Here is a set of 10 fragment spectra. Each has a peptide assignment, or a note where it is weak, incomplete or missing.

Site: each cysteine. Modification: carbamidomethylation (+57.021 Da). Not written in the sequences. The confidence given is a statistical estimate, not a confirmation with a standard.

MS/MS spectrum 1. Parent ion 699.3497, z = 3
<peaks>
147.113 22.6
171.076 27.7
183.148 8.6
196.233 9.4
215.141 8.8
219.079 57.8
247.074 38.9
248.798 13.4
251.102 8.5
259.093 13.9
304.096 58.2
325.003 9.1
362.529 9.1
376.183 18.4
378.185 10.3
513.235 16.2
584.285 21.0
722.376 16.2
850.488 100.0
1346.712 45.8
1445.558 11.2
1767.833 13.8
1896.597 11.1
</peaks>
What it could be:
* DMGIAFNPNDAVPIAEHRK as its M+1 isotope	likely, 80%
* DMGIAFN(+0.98)PNDAVPIAEHRK	long shot, 5%
Deamidation and a 13C precursor both add about 1 Da.
Identified fragments for the leading candidate:
- 147.113: y1
- 219.079: a2
- 247.074: b2
- 304.096: b3
- 722.376: y13-NH3++
- 850.488: y7
- 1346.712: y12

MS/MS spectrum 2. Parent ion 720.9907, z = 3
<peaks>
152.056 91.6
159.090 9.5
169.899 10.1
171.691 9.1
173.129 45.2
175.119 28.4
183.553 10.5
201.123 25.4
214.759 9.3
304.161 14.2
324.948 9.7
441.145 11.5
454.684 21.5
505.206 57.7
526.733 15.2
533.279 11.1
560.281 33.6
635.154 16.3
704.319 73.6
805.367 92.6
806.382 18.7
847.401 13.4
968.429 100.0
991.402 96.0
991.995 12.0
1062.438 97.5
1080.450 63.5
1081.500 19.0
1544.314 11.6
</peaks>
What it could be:
* N(+0.98)DAHGHFQTALYTGDVEER	likely, 70%
* NDAHGHFQ(+0.98)TALYTGDVEER	long shot, 15%
The peaks do not settle the modification site.
Identified fragments for the leading candidate:
- 175.119: y1
- 304.161: y2
- 454.684: b8++
- 505.206: b9++
- 704.319: y6
- 805.367: y7
- 968.429: y8
- 991.402: b9-H2O
- 1062.438: b10-H2O
- 1080.450: b10

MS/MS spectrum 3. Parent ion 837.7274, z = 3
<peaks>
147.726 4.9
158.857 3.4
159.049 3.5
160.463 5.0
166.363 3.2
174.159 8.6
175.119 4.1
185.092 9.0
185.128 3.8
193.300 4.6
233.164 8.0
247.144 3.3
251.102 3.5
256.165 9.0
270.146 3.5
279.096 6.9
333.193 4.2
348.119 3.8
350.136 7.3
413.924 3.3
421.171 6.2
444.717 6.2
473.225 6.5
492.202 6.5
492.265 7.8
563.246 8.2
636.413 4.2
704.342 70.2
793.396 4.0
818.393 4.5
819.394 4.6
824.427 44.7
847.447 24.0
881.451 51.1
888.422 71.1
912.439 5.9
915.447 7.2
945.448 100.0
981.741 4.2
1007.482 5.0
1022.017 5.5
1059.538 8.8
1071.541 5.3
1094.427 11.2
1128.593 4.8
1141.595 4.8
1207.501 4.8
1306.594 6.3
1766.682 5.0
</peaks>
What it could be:
* SDFAAACQN(+0.98)AGIVFIGPSPDVM(+15.99)AR	likely, 65%
* SDFAAACQ(+0.98)NAGIVFIGPSPDVM(+15.99)AR	long shot, 30%
The peaks do not settle the modification site.
Identified fragments for the leading candidate:
- 175.119: y1
- 185.092: internal PS
- 247.144: internal VF
- 350.136: b3
- 421.171: b4
- 444.717: y8++
- 473.225: y9++
- 492.202: b5
- 492.265: y4
- 563.246: b6
- 704.342: y6
- 824.427: y8-CH4SO
- 881.451: y9-CH4SO
- 888.422: y8
- 945.448: y9
- 1094.427: b11
- 1141.595: y11-CH4SO
- 1207.501: b12
- 1306.594: b13

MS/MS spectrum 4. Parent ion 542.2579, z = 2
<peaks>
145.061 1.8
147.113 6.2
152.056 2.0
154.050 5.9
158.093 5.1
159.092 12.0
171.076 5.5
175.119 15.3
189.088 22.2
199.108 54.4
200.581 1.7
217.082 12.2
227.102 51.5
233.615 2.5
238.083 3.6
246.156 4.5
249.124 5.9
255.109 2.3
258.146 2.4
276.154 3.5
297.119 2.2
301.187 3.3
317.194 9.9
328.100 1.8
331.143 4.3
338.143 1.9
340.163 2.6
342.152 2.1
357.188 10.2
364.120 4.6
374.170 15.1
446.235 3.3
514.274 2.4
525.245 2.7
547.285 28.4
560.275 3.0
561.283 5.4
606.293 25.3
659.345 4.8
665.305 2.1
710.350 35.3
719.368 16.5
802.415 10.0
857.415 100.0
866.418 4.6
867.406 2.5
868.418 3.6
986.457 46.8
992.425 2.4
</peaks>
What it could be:
* PEFYTEAAR	near certain, 99%
Identified fragments:
- 158.093: y1-NH3
- 175.119: y1
- 199.108: a2
- 227.102: b2
- 246.156: y2
- 317.194: y3
- 374.170: b3
- 446.235: y4
- 547.285: y5
- 710.350: y6
- 857.415: y7
- 986.457: y8

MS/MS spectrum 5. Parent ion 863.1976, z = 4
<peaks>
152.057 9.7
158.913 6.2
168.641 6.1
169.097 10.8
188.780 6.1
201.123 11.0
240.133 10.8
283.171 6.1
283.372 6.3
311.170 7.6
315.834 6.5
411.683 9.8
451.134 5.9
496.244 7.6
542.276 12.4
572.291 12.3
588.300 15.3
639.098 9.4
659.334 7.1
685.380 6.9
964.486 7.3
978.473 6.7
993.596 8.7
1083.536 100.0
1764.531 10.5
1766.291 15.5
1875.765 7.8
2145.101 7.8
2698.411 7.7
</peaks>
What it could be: unassigned

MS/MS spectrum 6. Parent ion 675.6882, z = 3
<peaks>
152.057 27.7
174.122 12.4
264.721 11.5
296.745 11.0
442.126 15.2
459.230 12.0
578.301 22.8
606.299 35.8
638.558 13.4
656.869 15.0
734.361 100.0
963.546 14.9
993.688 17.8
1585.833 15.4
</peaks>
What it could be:
* RASGSFQPTEFLSNLLEK as its M+1 isotope	toss-up, 60%
Identified fragments:
- 459.230: b5
- 578.301: a6
- 606.299: b6
- 734.361: b7
- 963.546: y8

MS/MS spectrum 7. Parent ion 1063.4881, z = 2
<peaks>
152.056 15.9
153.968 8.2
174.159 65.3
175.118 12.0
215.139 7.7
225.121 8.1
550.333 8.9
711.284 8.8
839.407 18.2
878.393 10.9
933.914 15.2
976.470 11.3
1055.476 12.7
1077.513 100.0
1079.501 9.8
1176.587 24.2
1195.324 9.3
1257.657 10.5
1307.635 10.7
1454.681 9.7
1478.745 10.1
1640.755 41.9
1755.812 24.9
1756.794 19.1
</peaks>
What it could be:
* ELQN(+0.98)GEFMVTHCEIVYR	very likely, 90%
Identified fragments:
- 175.118: y1
- 215.139: a2
- 225.121: b2-H2O
- 550.333: y4
- 839.407: y6
- 878.393: y14++
- 933.914: y15-NH3++
- 976.470: y7
- 1077.513: y8
- 1176.587: y9
- 1307.635: y10
- 1454.681: y11
- 1640.755: y13

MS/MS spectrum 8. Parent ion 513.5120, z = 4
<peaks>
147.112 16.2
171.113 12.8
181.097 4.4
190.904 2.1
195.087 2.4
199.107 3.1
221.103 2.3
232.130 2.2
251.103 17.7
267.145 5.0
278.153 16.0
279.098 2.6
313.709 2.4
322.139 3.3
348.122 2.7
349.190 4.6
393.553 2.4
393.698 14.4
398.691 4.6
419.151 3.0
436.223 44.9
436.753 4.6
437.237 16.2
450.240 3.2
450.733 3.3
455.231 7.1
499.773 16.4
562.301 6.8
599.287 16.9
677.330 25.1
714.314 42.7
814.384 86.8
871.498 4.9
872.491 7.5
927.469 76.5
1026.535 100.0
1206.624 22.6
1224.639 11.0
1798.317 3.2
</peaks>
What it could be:
* ERIYN(+0.98)HLVPTIDYSAMK	very likely, 95%
Identified fragments:
- 147.112: y1
- 171.113: internal PT-CO
- 181.097: internal PT-H2O
- 199.107: internal PT
- 251.103: internal YS
- 278.153: y2
- 279.098: internal YN(+0.98)
- 322.139: internal YSA
- 349.190: y3
- 398.691: b6-H2O++
- 436.223: y4
- 455.231: b7-H2O++
- 562.301: b4
- 599.287: y5
- 677.330: b5
- 714.314: y6
- 814.384: b6
- 927.469: b7
- 1026.535: b8
- 1206.624: b10-H2O
- 1224.639: b10

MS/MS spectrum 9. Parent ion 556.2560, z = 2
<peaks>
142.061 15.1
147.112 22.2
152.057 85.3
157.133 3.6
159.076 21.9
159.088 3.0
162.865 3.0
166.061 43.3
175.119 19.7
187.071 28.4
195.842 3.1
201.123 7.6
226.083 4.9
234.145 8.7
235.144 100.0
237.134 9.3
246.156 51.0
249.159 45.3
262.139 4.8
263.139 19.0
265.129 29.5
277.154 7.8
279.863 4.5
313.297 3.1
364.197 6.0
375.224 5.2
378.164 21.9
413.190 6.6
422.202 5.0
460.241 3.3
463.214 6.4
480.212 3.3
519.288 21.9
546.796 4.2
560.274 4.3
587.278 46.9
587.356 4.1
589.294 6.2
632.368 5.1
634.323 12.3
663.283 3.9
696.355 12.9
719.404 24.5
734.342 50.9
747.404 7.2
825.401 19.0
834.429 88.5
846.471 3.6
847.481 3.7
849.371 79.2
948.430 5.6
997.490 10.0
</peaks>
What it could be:
* YVDFPEDAR	near certain, 99%
Identified fragments:
- 175.119: y1
- 235.144: a2
- 246.156: y2
- 263.139: b2
- 378.164: b3
- 587.278: y5
- 734.342: y6
- 849.371: y7
- 948.430: y8

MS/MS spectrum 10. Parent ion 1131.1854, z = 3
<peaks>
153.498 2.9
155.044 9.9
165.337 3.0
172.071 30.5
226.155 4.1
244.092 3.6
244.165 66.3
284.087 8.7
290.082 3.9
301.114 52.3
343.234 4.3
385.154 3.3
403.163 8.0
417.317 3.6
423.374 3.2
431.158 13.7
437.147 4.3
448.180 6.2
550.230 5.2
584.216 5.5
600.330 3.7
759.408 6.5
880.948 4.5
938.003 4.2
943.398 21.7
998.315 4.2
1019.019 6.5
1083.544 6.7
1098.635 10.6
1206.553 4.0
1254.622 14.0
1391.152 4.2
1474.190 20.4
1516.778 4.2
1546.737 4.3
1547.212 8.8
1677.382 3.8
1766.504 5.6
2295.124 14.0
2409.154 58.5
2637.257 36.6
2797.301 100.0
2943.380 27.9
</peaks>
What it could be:
* GNEFFCEVDEEYIQDRFNLTGLN(+0.98)EQVPK	long shot, 35%
* GNEFFCEVDEEYIQDRFN(+0.98)LTGLNEQVPK	long shot, 35%
* GNEFFCEVDEEYIQ(+0.98)DRFNLTGLNEQVPK	long shot, 15%
The peaks do not settle the modification site.
Identified fragments for the leading candidate:
- 155.044: b2-NH3
- 172.071: b2
- 226.155: y2-H2O
- 244.092: internal NE
- 244.165: y2
- 284.087: b3-NH3
- 290.082: internal CE
- 301.114: b3
- 343.234: y3
- 431.158: b4-NH3
- 437.147: internal FCE
- 448.180: b4
- 584.216: internal EFFC
- 600.330: y5
- 1254.622: y21++
- 2409.154: y20
- 2637.257: y22
- 2797.301: y23

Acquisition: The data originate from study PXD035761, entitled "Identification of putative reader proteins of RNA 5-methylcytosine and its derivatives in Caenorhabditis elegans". The sample originates from Caenorhabditis elegans. For digestion, trypsin was used. Measured on Q Exactive. Processing: isotope clusters collapsed and converted to charge 1; other peaks left as measured.